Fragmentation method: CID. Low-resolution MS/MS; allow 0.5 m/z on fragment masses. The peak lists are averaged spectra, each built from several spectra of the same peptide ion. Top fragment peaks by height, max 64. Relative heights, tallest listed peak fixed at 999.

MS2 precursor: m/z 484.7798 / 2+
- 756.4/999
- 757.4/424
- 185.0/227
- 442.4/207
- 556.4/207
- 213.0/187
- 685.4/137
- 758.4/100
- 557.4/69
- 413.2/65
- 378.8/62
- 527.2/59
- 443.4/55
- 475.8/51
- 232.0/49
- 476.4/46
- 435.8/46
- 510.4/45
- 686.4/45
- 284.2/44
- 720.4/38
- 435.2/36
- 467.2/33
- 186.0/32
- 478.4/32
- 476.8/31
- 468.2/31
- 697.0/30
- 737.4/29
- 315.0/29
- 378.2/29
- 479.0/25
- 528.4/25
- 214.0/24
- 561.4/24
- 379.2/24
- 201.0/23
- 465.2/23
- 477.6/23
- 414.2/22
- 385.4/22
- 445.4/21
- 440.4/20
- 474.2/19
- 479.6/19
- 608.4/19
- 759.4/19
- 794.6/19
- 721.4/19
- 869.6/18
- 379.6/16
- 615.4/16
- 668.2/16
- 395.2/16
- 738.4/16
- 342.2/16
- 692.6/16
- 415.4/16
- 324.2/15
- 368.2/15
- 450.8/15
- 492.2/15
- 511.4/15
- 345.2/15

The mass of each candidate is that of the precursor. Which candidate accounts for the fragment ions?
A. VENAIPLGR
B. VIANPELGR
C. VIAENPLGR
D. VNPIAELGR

Choice C (VIAENPLGR). Matching b and y ions: 9 for A, 12 for B, 15 for C and 9 for D.

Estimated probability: 99%
Peak assignments:
  185.0 a2
  213.0 b2
  232.0 y2
  284.2 b3
  413.2 b4
  414.2 b4 M+1
  442.4 y4
  443.4 y4 M+1
  510.4 b5-NH3
  511.4 b5-NH3 M+1
  527.2 b5
  556.4 y5
  557.4 y5 M+1
  685.4 y6
  686.4 y6 M+1
  720.4 b7-NH3
  721.4 b7-NH3 M+1
  737.4 b7
  756.4 y7
  757.4 y7 M+1